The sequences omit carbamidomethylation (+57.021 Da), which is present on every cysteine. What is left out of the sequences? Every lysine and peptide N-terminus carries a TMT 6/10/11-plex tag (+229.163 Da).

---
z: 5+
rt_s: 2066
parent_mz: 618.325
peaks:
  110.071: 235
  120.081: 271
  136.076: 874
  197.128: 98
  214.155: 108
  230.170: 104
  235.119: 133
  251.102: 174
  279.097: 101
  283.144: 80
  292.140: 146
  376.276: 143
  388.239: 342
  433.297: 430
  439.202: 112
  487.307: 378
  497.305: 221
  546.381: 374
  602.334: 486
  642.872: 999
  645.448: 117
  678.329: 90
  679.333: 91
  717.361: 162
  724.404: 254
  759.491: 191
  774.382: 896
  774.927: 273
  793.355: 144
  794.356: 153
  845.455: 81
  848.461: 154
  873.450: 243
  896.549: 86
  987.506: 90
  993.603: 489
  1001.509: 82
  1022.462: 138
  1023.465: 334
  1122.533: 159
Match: SAVDN(deam)GVQLDYFTYPGHPHNVIGK - near certain
Formula: C135[13C]8H213N33[15N]2O41; Theoretical neutral mass: 3086.5867 Da; Matched intensity: 85%; Backbone bonds with an ion: 19 of 23; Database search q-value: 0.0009; Source protein: S9 family peptidase (EU348_13910, A0A411DPE0); Protein positions: 670-693; Precursor neutral mass: 3086.589 Da
Explained peaks:
y1	376.28
y2	433.30
y3	546.38
y4	645.45
y5	759.49
y6	896.55
y7	993.60
y7++	497.31
y10++	642.87
y11++	724.40
y12++	774.93
y13++	848.46
y15++	987.51
b2	388.24
b3	487.31
b4	602.33
b5	717.36
b6	774.38
b7	873.45
b8	1001.51
a7	845.46
int HP	235.12
int DY-CO	251.10
int DY	279.10
int PGH	292.14
imm. H	110.07
imm. F	120.08
imm. Y	136.08
intact tag	230.17

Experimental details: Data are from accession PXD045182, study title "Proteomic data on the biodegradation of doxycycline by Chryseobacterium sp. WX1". The sample analysed here came from Chryseobacterium sp. P567. Sample details: strain: WX1; material: cells; time: 24 h; medium: doxycycline degradation medium. Cleaved with trypsin. Instrument and fragmentation method: Orbitrap Exploris 480, HCD.